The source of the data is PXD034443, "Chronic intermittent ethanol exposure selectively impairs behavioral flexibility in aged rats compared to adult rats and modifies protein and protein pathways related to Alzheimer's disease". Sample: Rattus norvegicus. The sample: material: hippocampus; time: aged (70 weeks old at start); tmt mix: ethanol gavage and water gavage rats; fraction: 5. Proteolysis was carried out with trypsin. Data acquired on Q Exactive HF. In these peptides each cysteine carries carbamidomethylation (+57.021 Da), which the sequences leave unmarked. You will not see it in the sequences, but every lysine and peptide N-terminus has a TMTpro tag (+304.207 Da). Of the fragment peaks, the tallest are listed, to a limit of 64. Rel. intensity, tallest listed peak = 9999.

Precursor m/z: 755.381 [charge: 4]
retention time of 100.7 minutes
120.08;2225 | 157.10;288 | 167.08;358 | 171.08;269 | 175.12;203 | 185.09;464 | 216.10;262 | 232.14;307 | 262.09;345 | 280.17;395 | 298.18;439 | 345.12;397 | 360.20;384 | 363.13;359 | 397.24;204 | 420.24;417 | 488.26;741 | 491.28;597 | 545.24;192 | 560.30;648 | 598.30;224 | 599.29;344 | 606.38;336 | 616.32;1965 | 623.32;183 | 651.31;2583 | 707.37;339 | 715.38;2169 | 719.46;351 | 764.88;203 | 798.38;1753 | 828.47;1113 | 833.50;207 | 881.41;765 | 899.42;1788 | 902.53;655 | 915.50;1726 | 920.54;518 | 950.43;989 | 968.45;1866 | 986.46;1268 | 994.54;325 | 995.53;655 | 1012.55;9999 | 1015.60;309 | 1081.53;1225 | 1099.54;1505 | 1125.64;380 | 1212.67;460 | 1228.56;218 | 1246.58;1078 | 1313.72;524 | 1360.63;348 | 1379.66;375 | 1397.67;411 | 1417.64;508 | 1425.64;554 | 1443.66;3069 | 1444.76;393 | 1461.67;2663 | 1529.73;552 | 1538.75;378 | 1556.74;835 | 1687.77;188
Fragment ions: y(1) +R = 175.12, y(2) +G = 232.14, y(3) +Q = 360.20, y(4) +Q = 488.26, y(5) +Q = 616.32, y(6) +V = 715.38, y(7) +L = 828.47, y(8) +S = 915.50, y(9) +P = 1012.55, y(10) +L = 1125.64, y(11) +S = 1212.67, y(12) +T = 1313.72, y(13) +M = 1444.76, b(1) +D = 420.24, b(2) +A = 491.28, b(3) +C = 651.31, b(4) +F = 798.38, b(5) +T = 899.42, b(6) +S = 986.46, b(7) +L = 1099.54, b(8) +M[Oxidation] = 1246.58, b(9) +N = 1360.63, b(10) +T = 1461.67, y(5)-NH3 = 599.29, y(9)-H2O = 994.54, y(9)-NH3 = 995.53, b(5)-H2O = 881.41, b(6)-H2O = 968.45, b(7)-H2O = 1081.53, b(8)-H2O = 1228.56, b(10)-CH4SO = 1397.67, b(10)-H2O = 1443.66, b(11)-H2O = 1556.74, b(12)-H2O = 1687.77, a(3) = 623.32, int. PS-CO = 157.10, int. PS-H2O = 167.08, int. PS = 185.09, int. NT = 216.10, int. M[Oxidation]N = 262.09, int. SLP-H2O = 280.17, int. SLP = 298.18, int. M[Oxidation]NT-H2O = 345.12, int. M[Oxidation]NT = 363.13, int. PSLV = 397.24, Imm-F = 120.08
Likeliest peptide: DACFTSLM[Oxidation]NTLMTSLPSLVQQQGR
Probability correct: 99%
Next best: none close
Modified residues: oxidation on M8
Molecular formula: C121[13C]7H213N33[15N]2O42S3
Calculated mass: 3017.4945 Da
Bonds covered: 23 of 23
Protein: Neurochondrin (Ncdn, O35095)
Residues the ladder does not order: none